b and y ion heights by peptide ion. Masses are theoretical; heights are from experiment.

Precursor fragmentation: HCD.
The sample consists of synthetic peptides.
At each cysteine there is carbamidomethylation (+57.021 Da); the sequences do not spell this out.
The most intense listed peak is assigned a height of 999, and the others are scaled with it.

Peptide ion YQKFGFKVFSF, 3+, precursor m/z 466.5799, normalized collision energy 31
166.086 999 y1
253.118 370 y2
292.129 300 b2
420.224 30 b3
450.242 40 b7(2+)
499.777 60 b8(2+)
553.805 90 y9(2+)
567.293 80 b4
573.311 40 b9(2+)
616.827 20 b10(2+)
617.835 30 y10(2+)
624.314 40 b5
627.350 80 y5
771.382 70 b6
774.419 30 y6
831.440 70 y7
899.477 30 b7
978.508 100 y8

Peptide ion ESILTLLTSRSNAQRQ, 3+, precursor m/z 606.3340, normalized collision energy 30
147.076 50 y1
217.082 70 b2
330.166 50 b3
430.228 20 y7(2+)
443.250 10 b4
473.744 50 y8(2+)
502.273 10 y4
524.268 250 y9(2+)
580.810 420 y10(2+)
637.352 529 y11(2+)
687.876 999 y12(2+)
703.348 10 y6
744.418 549 y13(2+)
800.960 140 y14(2+)
835.963 10 b15(2+)
844.476 50 y15(2+)

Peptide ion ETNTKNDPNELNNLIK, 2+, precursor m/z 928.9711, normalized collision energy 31
147.113 220 y1
231.098 90 b2
260.197 210 y2
345.140 90 b3
373.281 80 y3
446.188 130 b4
487.324 130 y4
572.249 60 b10(2+)
574.283 60 b5
601.367 190 y5
685.813 50 b12(2+)
688.326 110 b6
706.381 100 y12(2+)
714.451 140 y6
742.834 140 b13(2+)
756.904 80 y13(2+)
799.376 120 b14(2+)
803.353 480 b7
813.926 110 y14(2+)
843.493 70 y7
855.918 50 b15(2+)
864.450 90 y15(2+)
957.536 50 y8
1014.449 20 b9
1054.589 999 y9
1143.491 50 b10
1169.616 240 y10
1256.575 40 b11
1283.659 400 y11
1411.754 70 y12

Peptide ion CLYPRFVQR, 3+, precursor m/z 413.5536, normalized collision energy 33
175.119 509 y1
274.122 40 b2
303.178 60 y2
353.211 40 y5(2+)
401.738 699 y6(2+)
402.246 310 y3
483.269 999 y7(2+)
539.811 470 y8(2+)
549.314 80 y4

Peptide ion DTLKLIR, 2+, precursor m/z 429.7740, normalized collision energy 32
175.119 200 y1
217.082 190 b2
265.195 90 y4(2+)
288.203 150 y2
321.737 150 y5(2+)
372.261 170 y6(2+)
401.287 689 y3
529.382 999 y4
571.345 30 b5
642.466 490 y5
743.514 20 y6

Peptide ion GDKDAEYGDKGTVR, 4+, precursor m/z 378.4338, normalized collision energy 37
173.056 70 b2
175.119 300 y1
208.592 10 b4(2+)
274.187 80 y2
280.679 150 y5(2+)
301.151 50 b3
338.193 80 y6(2+)
366.704 230 y7(2+)
375.235 110 y3
416.178 150 b4
432.257 999 y4
448.235 90 y8(2+)
487.215 130 b5
560.352 350 y5
616.257 30 b6
675.378 80 y6
732.400 180 y7
895.463 40 y8

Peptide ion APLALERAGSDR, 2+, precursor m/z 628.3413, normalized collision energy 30
169.097 160 b2
175.119 999 y1
282.181 190 b3
290.146 20 y2
331.172 120 y6(2+)
353.218 170 b4
434.199 70 y4
452.236 30 y8(2+)
466.302 30 b5
487.754 60 y9(2+)
505.237 140 y5
541.285 20 b11(2+)
544.296 80 y10(2+)
592.823 140 y11(2+)
595.345 90 b6
661.338 80 y6
751.446 70 b7
879.505 20 b9
1081.564 909 b11

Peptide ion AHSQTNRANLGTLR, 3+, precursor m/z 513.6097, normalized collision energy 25
175.119 12 y1
209.103 306 b2
296.135 24 b3
446.272 12 y4
490.736 12 b9(2+)
547.279 12 b10(2+)
558.318 59 y10(2+)
622.347 129 y11(2+)
665.863 999 y12(2+)
734.392 12 y13(2+)

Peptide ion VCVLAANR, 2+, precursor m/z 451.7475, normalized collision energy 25
175.119 30 y1
260.106 679 b2
289.162 20 y2
359.175 210 b3
360.199 110 y3
402.213 180 y7(2+)
431.236 360 y4
472.259 30 b4
544.320 719 y5
643.389 999 y6
803.419 150 y7

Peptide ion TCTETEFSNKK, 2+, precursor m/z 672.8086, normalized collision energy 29
147.113 50 y1
262.086 649 b2
275.208 50 y2
363.133 90 b3
476.283 110 y4
542.269 120 y9(2+)
622.285 200 y10(2+)
623.351 190 y5
752.394 160 y6
853.441 330 y7
982.484 320 y8
1083.532 999 y9

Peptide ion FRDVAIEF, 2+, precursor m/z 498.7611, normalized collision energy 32
166.086 979 y1
295.129 30 y2
304.177 40 b2
419.204 80 b3
518.272 100 b4
589.309 999 b5
702.393 809 b6
831.436 689 b7

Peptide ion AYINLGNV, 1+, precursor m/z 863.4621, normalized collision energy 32
232.129 140 y2
235.108 999 b2
289.151 190 y3
348.192 519 b3
402.235 180 y4
462.235 759 b4
516.278 190 y5
575.319 480 b5
632.340 80 b6

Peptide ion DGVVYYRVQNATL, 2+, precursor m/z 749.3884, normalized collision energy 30
132.102 50 y1
173.056 90 b2
233.150 360 y2
272.124 999 b3
304.187 20 y3
371.193 230 b4
418.230 20 y4
534.256 50 b5
540.777 20 b9(2+)
546.288 20 y5
597.799 50 b10(2+)
633.317 60 b11(2+)
683.841 20 b12(2+)
801.458 130 y7
853.420 100 b7
952.489 120 b8
964.521 300 y8
1080.547 200 b9
1127.584 599 y9
1194.590 100 b10
1226.653 310 y10
1265.627 200 b11
1366.675 20 b12

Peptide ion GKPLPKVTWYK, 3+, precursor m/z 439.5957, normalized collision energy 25
147.113 40 y1
186.124 280 b2
310.176 30 y2
396.261 20 b4
461.263 340 y7(2+)
496.255 30 y3
517.805 60 y8(2+)
566.332 999 y9(2+)
597.303 70 y4
621.408 20 b6
696.372 60 y5
824.466 20 y6
921.519 360 y7